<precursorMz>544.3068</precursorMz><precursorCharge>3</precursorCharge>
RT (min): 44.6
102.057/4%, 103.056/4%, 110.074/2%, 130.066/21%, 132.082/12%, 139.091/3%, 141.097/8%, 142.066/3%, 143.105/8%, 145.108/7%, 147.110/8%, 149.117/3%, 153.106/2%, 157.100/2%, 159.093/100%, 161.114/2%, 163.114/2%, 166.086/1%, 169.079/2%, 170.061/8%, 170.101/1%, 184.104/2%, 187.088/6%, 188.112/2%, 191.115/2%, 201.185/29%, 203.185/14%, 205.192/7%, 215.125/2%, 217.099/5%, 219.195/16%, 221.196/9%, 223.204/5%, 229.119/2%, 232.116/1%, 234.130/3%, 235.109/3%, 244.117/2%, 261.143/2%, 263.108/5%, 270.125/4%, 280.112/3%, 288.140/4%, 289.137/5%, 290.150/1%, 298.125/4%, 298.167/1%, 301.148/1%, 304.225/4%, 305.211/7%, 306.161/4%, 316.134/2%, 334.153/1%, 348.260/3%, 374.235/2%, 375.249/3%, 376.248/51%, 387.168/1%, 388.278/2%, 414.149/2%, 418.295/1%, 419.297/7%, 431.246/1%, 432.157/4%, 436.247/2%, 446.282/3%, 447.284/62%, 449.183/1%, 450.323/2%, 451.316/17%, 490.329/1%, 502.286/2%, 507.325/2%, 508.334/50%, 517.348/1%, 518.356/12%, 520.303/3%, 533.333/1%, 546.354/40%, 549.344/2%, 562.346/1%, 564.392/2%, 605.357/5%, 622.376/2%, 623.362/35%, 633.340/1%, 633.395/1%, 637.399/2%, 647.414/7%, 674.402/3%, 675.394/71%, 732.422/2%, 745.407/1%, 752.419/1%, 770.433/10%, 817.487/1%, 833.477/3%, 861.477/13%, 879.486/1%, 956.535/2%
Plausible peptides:
* [+304.2054]-AAVEWFDGK[+304.2054] | 75%
* [+304.2054]-AAIDWFDGK[+304.2054] | 20%
The fragments do not clearly separate these candidates.
Annotated peaks (first sequence):
451.316 y1
508.334 y2
623.362 y3
770.433 y4
376.248 b1
447.284 b2
546.354 b3
675.394 b4
861.477 b5
490.329 y2-H2O
605.357 y3-H2O
752.419 y4-H2O
518.356 a3
833.477 a5
229.119 internal-VE
306.161 internal-WF-CO
334.153 internal-WF
159.093 Imm-W
305.211 whole tag

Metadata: The sample comes from Homo sapiens. Cell lysate proteins digested and fractionated (apparently cation exchange, CEX fractions); 85 min LC gradient on a TripleTOF 5600. Recorded for this sample: strain: Calu-3; material: cells. enzyme=trypsin. Tandem mass spectra were obtained on TripleTOF 5600.